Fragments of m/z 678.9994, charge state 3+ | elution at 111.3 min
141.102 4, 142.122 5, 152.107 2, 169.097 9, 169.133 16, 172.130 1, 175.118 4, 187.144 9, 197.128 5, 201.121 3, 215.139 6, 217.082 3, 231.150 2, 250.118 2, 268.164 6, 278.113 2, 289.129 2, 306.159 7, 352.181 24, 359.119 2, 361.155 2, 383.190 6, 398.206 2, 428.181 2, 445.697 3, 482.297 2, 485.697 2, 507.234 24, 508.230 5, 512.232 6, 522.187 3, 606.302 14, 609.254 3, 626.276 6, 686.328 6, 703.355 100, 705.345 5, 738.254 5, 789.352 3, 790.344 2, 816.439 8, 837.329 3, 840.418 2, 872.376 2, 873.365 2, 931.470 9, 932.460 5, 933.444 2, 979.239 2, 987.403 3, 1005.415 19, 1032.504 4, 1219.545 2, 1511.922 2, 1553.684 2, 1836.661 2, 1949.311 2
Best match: LTPAVNEN[+0.9840]YTDIPVSNMR [possible, 50%] or LTPAVN[+0.9840]ENYTDIPVSNMR [possible, 50%]
The site of the modification is ambiguous.
Measured neutral mass: 2033.976 Da
Peak identities for the first candidate:
- 141.102: internal-PA-CO
- 169.097: internal-PA
- 175.118: y_1
- 187.144: a_2
- 197.128: b_2-H2O
- 215.139: b_2
- 217.082: internal-TD
- 268.164: internal-PAV
- 289.129: y_2-NH3
- 306.159: y_2
- 352.181: y_6²⁺
- 359.119: internal-NEN[+0.9840]
- 398.206: internal-PVSN
- 482.297: b_5
- 507.234: y_4
- 606.302: y_5
- 626.276: internal-PAVNEN[+0.9840]
- 686.328: y_6-NH3
- 703.355: y_6
- 816.439: y_7
- 931.470: y_8
- 1032.504: y_9
- 1219.545: b_11
- 1553.684: y_13

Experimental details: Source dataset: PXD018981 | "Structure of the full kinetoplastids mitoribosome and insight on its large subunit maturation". Species in the dataset: Leishmania tarentolae and Trypanosoma cruzi cruzi. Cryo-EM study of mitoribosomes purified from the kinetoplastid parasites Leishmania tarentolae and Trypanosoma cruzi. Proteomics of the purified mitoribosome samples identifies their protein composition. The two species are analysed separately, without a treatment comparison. Proteins were cut into peptides with trypsin. Instrument: Q Exactive.